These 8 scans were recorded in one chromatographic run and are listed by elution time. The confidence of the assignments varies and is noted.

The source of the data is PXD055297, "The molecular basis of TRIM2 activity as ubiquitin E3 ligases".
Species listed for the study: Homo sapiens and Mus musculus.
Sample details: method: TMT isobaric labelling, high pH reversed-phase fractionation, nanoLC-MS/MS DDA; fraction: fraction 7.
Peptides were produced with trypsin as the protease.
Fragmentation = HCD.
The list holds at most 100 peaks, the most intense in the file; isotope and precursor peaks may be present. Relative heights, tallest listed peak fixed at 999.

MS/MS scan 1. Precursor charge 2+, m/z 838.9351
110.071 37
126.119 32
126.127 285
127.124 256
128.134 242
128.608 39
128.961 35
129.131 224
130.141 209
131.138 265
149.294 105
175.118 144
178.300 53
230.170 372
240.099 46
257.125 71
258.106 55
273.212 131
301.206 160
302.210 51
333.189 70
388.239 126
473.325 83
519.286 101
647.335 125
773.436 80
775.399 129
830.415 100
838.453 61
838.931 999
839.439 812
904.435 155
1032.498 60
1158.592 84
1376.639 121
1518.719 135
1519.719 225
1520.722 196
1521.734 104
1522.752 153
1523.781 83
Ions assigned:
y1 175.118
y3 333.189
y7 773.436
y10 1158.592
y12 1376.639
b1 301.206
b2 388.239
b3 519.286
b4 647.335
b5 775.399
b6 904.435
b7 1032.498
a1 273.212
prec-NH3^2 830.415
prec^2 838.931
internal QQ 257.125
internal QQ[+0.9840] 258.106
tag ion 230.170
tag reporter 126.119
tag reporter 126.127
tag reporter 127.124
tag reporter 128.134
tag reporter 129.131
tag reporter 130.141
tag reporter 131.138
b1 iso1 302.210
prec^2 iso1 839.439
Peptide matches:
1. [+229.1629]-ASMQQQ[+0.9840]QQLASAR (98%)
Calculated monoisotopic mass: 1675.8515 Da

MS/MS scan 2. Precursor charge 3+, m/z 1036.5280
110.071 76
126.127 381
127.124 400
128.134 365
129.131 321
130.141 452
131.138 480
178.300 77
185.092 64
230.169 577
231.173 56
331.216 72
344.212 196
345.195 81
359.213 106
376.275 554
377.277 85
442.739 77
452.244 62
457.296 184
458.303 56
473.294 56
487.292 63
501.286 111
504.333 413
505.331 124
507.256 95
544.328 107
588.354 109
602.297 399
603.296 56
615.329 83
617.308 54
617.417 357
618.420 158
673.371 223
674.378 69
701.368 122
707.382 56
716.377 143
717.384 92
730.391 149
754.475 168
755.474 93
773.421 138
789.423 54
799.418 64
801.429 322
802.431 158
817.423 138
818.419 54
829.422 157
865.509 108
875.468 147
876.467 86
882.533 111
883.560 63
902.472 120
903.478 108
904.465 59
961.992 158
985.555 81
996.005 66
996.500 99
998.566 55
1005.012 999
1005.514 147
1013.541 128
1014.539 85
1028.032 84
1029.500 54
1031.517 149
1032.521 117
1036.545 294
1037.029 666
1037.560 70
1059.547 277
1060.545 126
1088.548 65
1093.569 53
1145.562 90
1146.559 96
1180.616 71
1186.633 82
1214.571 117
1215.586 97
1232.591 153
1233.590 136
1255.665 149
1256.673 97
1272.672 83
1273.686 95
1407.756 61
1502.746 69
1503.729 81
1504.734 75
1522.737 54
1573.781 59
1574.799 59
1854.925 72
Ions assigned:
y1 376.275
y2 504.333
y3 617.417
y4 754.475
y5 882.533
y9 1272.672
b1 344.212
b2 457.296
b3 544.328
b4 673.371
b5 730.391
b6 801.429
b7 902.472
b8 1031.517
b9 1088.548
b10 1145.562
b11 1232.591
y5-NH3 865.509
b11-H2O 1214.571
a9 1060.545
H immonium 110.071
tag ion 230.169
tag reporter 126.127
tag reporter 127.124
tag reporter 128.134
tag reporter 129.131
tag reporter 130.141
tag reporter 131.138
tag ion iso1 231.173
y1 iso1 377.277
b2 iso1 458.303
y3 iso1 618.420
b4 iso1 674.378
y4 iso1 755.474
b6 iso1 802.431
b7 iso1 903.478
b8 iso1 1032.521
b10 iso1 1146.559
b11 iso1 1233.590
y9 iso1 1273.686
Peptide matches:
1. [+229.1629]-NISEGATEGGSVTTATESSTDQHLQK[+229.1629] picked at isotope +1 (99%)
Calculated monoisotopic mass: 3105.5468 Da

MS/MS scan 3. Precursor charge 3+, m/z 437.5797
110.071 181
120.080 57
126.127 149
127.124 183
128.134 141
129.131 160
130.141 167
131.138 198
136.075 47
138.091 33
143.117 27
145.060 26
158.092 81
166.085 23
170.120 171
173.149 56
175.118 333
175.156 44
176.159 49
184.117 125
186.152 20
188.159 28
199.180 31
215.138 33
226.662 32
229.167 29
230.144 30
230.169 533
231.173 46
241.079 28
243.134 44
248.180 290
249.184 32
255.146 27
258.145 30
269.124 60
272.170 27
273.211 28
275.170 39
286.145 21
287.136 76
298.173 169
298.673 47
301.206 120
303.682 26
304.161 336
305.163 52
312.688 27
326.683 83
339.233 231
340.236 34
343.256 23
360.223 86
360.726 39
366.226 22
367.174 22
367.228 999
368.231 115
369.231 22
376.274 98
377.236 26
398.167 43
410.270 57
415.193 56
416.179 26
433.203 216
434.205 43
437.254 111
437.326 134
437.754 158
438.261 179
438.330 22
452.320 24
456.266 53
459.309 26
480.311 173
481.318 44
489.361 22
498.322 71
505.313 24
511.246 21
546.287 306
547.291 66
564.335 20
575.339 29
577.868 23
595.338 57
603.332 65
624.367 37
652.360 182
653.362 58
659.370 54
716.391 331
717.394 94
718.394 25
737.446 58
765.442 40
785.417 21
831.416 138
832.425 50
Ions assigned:
y1 175.118
y2 304.161
y3 433.203
y4 546.287
y5 659.370
y6 716.391
y7 831.416
b1 367.228
b1^2 184.117
b2 480.311
b3 595.338
b3^2 298.173
b4 652.360
b4^2 326.683
b5 765.442
y1-NH3 158.092
y2-NH3 287.136
y3-H2O 415.193
y3-NH3 416.179
a1 339.233
a2 452.320
a4 624.367
a5 737.446
internal LE-CO 215.138
internal LE 243.134
H immonium 110.071
tag ion 230.169
tag reporter 126.127
tag reporter 127.124
tag reporter 128.134
tag reporter 129.131
tag reporter 130.141
tag reporter 131.138
tag ion iso1 231.173
b3^2 iso1 298.673
y2 iso1 305.163
a1 iso1 340.236
b1 iso1 368.231
b1 iso2 369.231
y3 iso1 434.205
b2 iso1 481.318
y4 iso1 547.291
b4 iso1 653.362
y6 iso1 717.394
y6 iso2 718.394
y7 iso1 832.425
Peptide matches:
1. [+229.1629]-HLN[+0.9840]GLLEER (99%)
Calculated monoisotopic mass: 1309.7193 Da

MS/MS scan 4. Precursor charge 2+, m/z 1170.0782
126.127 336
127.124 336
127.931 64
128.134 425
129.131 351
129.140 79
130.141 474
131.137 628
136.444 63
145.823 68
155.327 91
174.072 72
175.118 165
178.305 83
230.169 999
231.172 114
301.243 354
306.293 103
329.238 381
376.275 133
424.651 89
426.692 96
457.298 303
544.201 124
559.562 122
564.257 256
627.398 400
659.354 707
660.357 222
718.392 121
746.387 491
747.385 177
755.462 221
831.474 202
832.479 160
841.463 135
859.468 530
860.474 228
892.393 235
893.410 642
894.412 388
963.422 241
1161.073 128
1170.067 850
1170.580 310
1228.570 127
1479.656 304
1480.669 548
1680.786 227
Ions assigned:
y1 175.118
y4 564.257
y7 893.410
y13 1479.656
b1 329.238
b2 457.298
b4 659.354
b5 746.387
b6 859.468
b6-H2O 841.463
a1 301.243
a5 718.392
a6 831.474
prec-NH3^2 1161.073
tag ion 230.169
tag reporter 126.127
tag reporter 127.124
tag reporter 128.134
tag reporter 129.131
tag reporter 129.140
tag reporter 130.141
tag reporter 131.137
tag ion iso1 231.172
b4 iso1 660.357
b5 iso1 747.385
a6 iso1 832.479
b6 iso1 860.474
y7 iso1 894.412
y13 iso1 1480.669
Peptide matches:
1. [+229.1629]-VQSDSLPSTSVDSIETC[+57.0215]QR picked at isotope +1 (90%)
Calculated monoisotopic mass: 2337.1321 Da

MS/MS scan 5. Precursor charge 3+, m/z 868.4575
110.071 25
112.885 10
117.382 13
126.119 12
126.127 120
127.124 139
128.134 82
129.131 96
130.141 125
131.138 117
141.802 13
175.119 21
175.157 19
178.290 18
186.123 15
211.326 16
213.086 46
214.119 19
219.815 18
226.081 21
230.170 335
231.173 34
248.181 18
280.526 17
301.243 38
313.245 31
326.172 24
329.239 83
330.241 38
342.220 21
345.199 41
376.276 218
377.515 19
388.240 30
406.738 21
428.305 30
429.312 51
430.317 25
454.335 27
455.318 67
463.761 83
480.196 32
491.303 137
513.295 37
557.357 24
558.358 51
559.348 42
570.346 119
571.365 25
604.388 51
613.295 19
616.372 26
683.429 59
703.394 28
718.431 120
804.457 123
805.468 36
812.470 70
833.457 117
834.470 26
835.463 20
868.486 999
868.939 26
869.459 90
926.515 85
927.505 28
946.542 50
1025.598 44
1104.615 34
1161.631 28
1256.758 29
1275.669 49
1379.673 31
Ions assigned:
y1 376.276
y2 491.303
y3 604.388
y4 718.431
y5 833.457
y6 946.542
y8 1104.615
y9 1161.631
y11 1275.669
b2 455.318
b3 570.346
b4 683.429
b4^2 342.220
b5 812.470
b5^2 406.738
b6 926.515
b6^2 463.761
b7^2 513.295
internal NV-CO 186.123
internal PD 213.086
internal NV 214.119
internal PDL 326.172
tag ion 230.170
tag reporter 126.119
tag reporter 126.127
tag reporter 127.124
tag reporter 128.134
tag reporter 129.131
tag reporter 130.141
tag reporter 131.138
tag ion iso1 231.173
Peptide matches:
1. K[+229.1629]PDLENVSSEGGGGTLDNLDK[+229.1629] (98%)
Calculated monoisotopic mass: 2602.3492 Da

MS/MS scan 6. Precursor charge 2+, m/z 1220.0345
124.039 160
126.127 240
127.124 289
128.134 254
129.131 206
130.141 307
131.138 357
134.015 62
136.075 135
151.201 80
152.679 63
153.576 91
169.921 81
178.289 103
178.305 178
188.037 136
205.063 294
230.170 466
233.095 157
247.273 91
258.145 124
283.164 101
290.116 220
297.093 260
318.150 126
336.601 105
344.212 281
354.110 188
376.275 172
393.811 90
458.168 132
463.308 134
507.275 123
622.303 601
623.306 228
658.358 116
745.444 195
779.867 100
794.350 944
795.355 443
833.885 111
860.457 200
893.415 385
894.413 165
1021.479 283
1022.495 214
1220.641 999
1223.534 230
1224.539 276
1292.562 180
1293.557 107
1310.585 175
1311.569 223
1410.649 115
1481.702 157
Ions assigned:
y2 297.093
y3 354.110
b1 344.212
b2 507.275
b3 622.303
b5 794.350
b6 893.415
b7 1021.479
b9 1223.534
y2-CH4SO 233.095
y3-CH4SO 290.116
b10-H2O 1292.562
internal GM[+15.9949] 205.063
internal SVA 258.145
internal LGM[+15.9949] 318.150
Y immonium 136.075
tag ion 230.170
tag reporter 126.127
tag reporter 127.124
tag reporter 128.134
tag reporter 129.131
tag reporter 130.141
tag reporter 131.138
b3 iso1 623.306
b5 iso1 795.355
b6 iso1 894.413
b9 iso1 1224.539
b10-H2O iso1 1293.557
Peptide matches:
1. [+229.1629]-NYDGDVQSDSVAQGYGSLGM[+15.9949]M (80%)
2. [+229.1629]-NYDGDVQSDSVAQGYGSLGMM[+15.9949] (20%)

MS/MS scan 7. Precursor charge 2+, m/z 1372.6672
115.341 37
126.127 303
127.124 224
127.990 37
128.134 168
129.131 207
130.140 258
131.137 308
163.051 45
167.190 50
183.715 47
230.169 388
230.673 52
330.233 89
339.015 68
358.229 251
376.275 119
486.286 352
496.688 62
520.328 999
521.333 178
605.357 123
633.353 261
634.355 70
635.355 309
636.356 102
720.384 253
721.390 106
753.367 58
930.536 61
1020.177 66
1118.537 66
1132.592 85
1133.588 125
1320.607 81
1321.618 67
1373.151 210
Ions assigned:
y1 376.275
y3 520.328
y4 635.355
b1 358.229
b2 486.286
b3 633.353
b4 720.384
y8-NH3 1118.537
a1 330.233
a3 605.357
tag ion 230.169
tag reporter 126.127
tag reporter 127.124
tag reporter 128.134
tag reporter 129.131
tag reporter 130.140
tag reporter 131.137
y3 iso1 521.333
b3 iso1 634.355
y4 iso1 636.356
b4 iso1 721.390
Peptide matches:
1. [+229.1629]-QQFSPLSDYEGQEEELN[+0.9840]GSK[+229.1629] (80%)

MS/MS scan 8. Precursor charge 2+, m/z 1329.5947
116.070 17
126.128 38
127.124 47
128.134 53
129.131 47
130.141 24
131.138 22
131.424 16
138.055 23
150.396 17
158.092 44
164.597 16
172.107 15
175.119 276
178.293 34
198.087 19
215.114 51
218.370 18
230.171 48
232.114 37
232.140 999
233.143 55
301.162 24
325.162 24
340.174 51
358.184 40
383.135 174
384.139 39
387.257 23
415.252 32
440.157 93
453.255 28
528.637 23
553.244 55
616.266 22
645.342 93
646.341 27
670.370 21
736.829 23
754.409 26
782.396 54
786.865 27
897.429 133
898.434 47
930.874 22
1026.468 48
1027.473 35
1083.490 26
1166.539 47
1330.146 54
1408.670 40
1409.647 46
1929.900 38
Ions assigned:
y1 175.119
y2 232.140
y3 383.135
y4 440.157
y5 553.244
b2 415.252
b4 645.342
b5 782.396
b6 897.429
b7 1026.468
b8 1083.490
b11^2 736.829
y1-NH3 158.092
y2-NH3 215.114
a2 387.257
a5 754.409
tag ion 230.171
tag reporter 126.128
tag reporter 127.124
tag reporter 128.134
tag reporter 129.131
tag reporter 130.141
tag reporter 131.138
y2 iso1 233.143
y3 iso1 384.139
b4 iso1 646.341
b6 iso1 898.434
b7 iso1 1027.473
Peptide matches:
1. [+229.1629]-GQTEHDEGM[+15.9949]LEYLEDIIGC[+47.9847]GR (90%)
Calculated monoisotopic mass: 2657.1788 Da